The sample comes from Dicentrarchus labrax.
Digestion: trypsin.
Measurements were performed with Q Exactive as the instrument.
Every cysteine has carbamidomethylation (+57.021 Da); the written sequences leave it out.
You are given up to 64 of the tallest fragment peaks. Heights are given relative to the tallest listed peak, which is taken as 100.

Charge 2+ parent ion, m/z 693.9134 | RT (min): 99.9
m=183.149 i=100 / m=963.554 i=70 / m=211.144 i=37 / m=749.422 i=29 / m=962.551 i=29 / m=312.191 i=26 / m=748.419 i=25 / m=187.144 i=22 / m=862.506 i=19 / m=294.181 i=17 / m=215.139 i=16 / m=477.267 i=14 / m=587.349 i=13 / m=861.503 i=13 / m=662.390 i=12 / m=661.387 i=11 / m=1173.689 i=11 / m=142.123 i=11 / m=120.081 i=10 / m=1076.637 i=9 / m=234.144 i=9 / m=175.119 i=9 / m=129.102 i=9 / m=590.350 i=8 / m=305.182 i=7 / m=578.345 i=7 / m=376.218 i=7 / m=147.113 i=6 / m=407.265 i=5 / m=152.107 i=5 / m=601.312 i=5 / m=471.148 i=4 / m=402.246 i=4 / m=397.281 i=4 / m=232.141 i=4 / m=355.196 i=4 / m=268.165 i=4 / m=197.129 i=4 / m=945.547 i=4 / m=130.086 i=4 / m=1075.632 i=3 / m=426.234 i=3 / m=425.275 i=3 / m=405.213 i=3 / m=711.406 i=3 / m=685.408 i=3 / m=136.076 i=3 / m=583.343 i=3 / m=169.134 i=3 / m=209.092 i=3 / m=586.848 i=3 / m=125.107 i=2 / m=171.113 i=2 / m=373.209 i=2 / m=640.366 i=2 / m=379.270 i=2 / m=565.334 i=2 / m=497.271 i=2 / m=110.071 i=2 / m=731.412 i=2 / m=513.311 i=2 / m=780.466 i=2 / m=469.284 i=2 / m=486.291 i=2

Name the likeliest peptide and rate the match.
LTPITLSAITAASK (prob. 0.99)

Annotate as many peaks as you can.
129.102 [y1-H2O+]; 130.086 [y1-NH3+]; 147.113 [y1+]; 187.144 [a2+]; 197.129 [b2-H2O+]; 215.139 [b2+]; 234.144 [y2+]; 294.181 [b3-H2O+]; 305.182 [y3+]; 312.191 [b3+]; 373.209 [int(TLSA)]; 376.218 [y4+]; 397.281 [a4+]; 407.265 [b4-H2O+]; 425.275 [b4+]; 477.267 [y5+]; 583.343 [int(PITLSA)]; 586.848 [y12++]; 590.350 [y6+]; 661.387 [y7+]; 748.419 [y8+]; 861.503 [y9+]; 962.551 [y10+]; 1075.632 [y11+]

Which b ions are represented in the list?
b2, b3 and b4.

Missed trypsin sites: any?
There are none.